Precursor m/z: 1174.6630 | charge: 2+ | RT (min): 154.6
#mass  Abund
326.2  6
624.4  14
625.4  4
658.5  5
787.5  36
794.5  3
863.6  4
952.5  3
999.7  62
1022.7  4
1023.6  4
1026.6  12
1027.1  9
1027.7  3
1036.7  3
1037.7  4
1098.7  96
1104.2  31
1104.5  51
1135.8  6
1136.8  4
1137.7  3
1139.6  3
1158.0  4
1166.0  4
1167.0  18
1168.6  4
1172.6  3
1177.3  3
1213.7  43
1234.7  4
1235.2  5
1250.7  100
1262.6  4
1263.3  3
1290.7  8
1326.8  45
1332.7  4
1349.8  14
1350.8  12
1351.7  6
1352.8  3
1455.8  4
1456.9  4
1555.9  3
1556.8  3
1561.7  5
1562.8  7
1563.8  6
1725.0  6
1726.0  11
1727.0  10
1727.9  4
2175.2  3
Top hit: AAGVPIDAVVEIDVPDEEIIKR
ID confidence: 90%
Mods: none
Precursor mass error: +20.4 ppm
Explained intensity: 63%
Backbone bonds with an ion: 9 of 21
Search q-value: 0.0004
Taxon: Desulfococcus multivorans
Ions assigned: 658.5: y5, 787.5: y6 +E, 999.7: y8 +PD, 1098.7: y9 +V, 1213.7: y10 +D, 1326.8: y11 +I, 1455.8: y12 +E, 1725.0: y15 +AVV, 624.4: b7, 794.5: b9 +AV, 1022.7: b11 +VE, 1135.8: b12 +I, 1250.7: b13 +D, 1349.8: b14 +V, 625.4: b7 iso1, 1136.8: b12 iso1, 1350.8: b14 iso1, 1456.9: y12 iso1

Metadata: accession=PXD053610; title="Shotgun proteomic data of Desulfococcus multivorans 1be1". The sample under study is from Desulfococcus multivorans DSM 2059. Proteogenomic study of how Desulfobacteraceae sulfate-reducing bacteria achieve nutritional versatility. Desulfococcus multivorans 1be1 was grown on many single substrates (17 conditions), and whole-cell soluble proteomes from three biological replicates per substrate were profiled by shotgun LC-MS/MS to find substrate-specific and constitutive proteins. Conditions of this sample: strain: 1be1 (DSM 2059); material: cells; extract: whole-cell lysate, tryptic digest (soluble proteins, shotgun). Proteins were digested with trypsin. These spectra were measured on Bruker Daltonics amaZon series. Fragment tolerance: 0.5 m/z.